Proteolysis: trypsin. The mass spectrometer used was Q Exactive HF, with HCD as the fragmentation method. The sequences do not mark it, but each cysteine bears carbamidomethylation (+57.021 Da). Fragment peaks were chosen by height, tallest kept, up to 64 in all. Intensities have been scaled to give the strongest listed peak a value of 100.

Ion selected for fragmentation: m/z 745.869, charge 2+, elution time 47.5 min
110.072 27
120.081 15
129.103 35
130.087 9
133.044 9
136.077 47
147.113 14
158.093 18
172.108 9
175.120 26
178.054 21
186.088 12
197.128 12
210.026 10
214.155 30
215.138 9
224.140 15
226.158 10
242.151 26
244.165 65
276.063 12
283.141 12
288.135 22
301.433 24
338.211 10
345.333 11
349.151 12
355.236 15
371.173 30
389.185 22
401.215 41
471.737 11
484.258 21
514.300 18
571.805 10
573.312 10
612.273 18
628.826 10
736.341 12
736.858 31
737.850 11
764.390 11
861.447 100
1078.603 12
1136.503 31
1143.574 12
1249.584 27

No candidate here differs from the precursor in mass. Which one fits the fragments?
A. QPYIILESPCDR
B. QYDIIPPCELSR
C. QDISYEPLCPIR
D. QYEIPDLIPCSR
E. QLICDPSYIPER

The answer is E, QLICDPSYIPER.

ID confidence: high
Fragment assignments:
m/z 133.044: imm(C(cam))
m/z 136.077: imm(Y)
m/z 158.093: y(1)-NH3
m/z 175.120: y(1)
m/z 214.155: a(2)
m/z 224.140: b(2)-H2O
m/z 242.151: b(2)
m/z 338.211: b(3)-NH3
m/z 355.236: b(3)
m/z 401.215: y(3)
m/z 514.300: y(4)
m/z 612.273: b(5)-H2O
m/z 736.858: prec-H2O^2+
m/z 764.390: y(6)
m/z 861.447: y(7)
m/z 1136.503: y(9)
m/z 1249.584: y(10)